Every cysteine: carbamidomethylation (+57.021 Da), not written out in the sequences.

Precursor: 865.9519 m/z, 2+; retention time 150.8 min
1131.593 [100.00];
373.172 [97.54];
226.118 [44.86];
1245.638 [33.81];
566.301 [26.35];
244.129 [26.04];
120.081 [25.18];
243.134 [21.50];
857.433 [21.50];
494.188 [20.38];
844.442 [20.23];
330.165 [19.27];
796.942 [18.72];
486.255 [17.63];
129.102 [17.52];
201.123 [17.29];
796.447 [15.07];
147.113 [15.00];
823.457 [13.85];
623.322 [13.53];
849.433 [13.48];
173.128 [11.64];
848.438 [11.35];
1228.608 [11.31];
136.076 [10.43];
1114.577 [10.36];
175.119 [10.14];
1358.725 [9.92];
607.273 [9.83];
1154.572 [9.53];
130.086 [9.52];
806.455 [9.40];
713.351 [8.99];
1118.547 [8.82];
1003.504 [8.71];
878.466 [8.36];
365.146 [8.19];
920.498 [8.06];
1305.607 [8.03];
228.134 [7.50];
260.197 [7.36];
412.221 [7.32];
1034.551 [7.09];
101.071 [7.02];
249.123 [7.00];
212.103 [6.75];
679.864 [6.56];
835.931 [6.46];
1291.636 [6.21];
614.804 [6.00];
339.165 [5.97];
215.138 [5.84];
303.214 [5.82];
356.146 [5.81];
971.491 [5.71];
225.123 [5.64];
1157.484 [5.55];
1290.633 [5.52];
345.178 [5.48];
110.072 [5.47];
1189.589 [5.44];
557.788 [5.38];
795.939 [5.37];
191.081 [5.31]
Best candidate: (+43.01)-SLELNPNNSTAMLRK (0.99)
PTMs: carbamylation on the N-terminus | Error: +6.4 ppm | Share of listed intensity explained: 58% | Backbone bonds with an ion: 8 of 14 | Organism: Homo sapiens | Measured neutral mass: 1729.889 Da | Order not shown by the fragments: S1-L2, P6-N7, S9-L13
Interpreted peaks: y1 147.113, y2 303.214, y7 806.455, y8 920.498, y10 1131.593, y10^2 566.301, y11 1245.638, y11^2 623.322, y12 1358.725, y12^2 679.864, b2 244.129, b3 373.172, b4 486.255, y1-H2O 129.102, y1-NH3 130.086, y10-NH3^2 557.788, y11-NH3 1228.608, y11-NH3^2 614.804, b2-H2O 226.118, a3 345.178, prec-NH3^2 857.433, int NP 212.103, int LE-CO 215.138, int LE-H2O 225.123, int LN 228.134, int LE 243.134

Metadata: Organism(s): Homo sapiens. Conditions of this sample: material: cell line; strain: KURAMOCHI. Protease used: trypsin. Fragmentation: HCD.